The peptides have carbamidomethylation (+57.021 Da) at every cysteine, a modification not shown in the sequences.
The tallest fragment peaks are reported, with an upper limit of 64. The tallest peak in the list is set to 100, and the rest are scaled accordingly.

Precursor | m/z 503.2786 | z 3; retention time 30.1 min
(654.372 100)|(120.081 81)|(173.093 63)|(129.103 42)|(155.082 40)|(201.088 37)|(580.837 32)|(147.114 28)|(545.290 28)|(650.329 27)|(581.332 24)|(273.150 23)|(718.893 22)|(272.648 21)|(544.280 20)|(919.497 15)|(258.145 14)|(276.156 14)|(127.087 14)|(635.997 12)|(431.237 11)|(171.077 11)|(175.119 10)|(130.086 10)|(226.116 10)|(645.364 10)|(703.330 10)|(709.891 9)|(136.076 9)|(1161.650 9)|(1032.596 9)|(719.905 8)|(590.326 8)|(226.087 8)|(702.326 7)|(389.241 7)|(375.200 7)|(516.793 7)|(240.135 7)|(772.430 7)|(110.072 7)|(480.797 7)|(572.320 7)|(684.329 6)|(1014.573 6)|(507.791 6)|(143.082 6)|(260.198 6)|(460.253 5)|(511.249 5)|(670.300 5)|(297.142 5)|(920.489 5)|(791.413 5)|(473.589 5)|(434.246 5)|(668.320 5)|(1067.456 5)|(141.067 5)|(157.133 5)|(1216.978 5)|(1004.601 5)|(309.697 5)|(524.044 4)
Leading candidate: AEFAERSVTKLEK
P(correct): 0.99
Modifications: none
Formula: C66H110N18O22
Monoisotopic mass: 1506.8042 Da
Precursor mass error: +6.5 ppm
Matched intensity: 51%
Bond coverage: 8 of 12
Observed mass: 1506.814 Da
Residues whose order the peaks leave open: A4-E5, R6-V8, T9-K10
Annotated peaks: 654.372 y11(2+), 120.081 imm(F), 173.093 a2, 129.103 y1-H2O, 201.088 b2, 580.837 y10(2+), 147.114 y1, 718.893 y12(2+), 258.145 y2-H2O, 276.156 y2, 130.086 y1-NH3, 645.364 y11-H2O(2+), 709.891 y12-H2O(2+), 389.241 y3, 480.797 y8(2+), 572.320 y10-NH3(2+), 309.697 y5(2+)

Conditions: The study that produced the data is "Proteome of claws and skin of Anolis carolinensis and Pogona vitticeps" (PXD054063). Species in the dataset: Anolis carolinensis and Pogona vitticeps. Sample details: material: back skin. Protein digestion was performed with trypsin. Instrument = Orbitrap Exploris 480; fragmentation = HCD.